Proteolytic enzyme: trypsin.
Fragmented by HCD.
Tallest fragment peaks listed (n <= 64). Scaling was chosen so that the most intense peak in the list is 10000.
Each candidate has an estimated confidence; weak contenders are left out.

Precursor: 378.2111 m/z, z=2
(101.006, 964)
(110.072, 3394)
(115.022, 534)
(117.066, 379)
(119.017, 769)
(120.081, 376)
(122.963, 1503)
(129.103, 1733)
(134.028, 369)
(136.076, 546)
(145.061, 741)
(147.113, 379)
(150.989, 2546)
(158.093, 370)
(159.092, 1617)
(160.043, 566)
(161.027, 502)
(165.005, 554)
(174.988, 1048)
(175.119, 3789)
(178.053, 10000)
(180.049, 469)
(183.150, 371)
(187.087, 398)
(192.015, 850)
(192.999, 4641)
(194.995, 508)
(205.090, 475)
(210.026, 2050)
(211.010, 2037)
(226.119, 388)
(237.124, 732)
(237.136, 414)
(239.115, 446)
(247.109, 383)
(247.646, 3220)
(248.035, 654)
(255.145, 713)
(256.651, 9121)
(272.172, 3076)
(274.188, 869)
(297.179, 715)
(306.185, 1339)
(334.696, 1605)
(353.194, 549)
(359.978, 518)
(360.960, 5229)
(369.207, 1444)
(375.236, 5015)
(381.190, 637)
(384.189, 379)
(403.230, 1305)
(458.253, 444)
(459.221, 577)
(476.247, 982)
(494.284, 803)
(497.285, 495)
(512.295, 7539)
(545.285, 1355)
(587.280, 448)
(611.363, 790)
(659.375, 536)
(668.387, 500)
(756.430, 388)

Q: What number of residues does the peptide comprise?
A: It contains 7 residues.

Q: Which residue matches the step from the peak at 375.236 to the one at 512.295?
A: For a gap of 137.059, the match is histidine (H), with residue mass 137.059.

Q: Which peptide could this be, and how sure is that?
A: SGVHTVR
Certainty: almost certain, 99%

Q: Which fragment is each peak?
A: imm(H) 110.072 | a2 117.066 | b2 145.061 | y1-NH3 158.093 | y1 175.119 | b3-H2O 226.119 | int. VH 237.136 | int. HT 239.115 | y4-H2O 2+ 247.646 | y4 2+ 256.651 | y2 274.188 | y5-H2O 2+ 297.179 | y5 2+ 306.185 | y6 2+ 334.696 | a4 353.194 | precursor-H2O 2+ 369.207 | y3 375.236 | b4 381.190 | y4-H2O 494.284 | y4 512.295 | y5 611.363 | y6 668.387

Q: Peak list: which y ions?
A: y1, y2, y3, y4, y5 and y6.

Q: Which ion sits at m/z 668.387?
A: The ion y6 accounts for m/z 668.387: the last 6 residues (GVHTVR), charge 1+.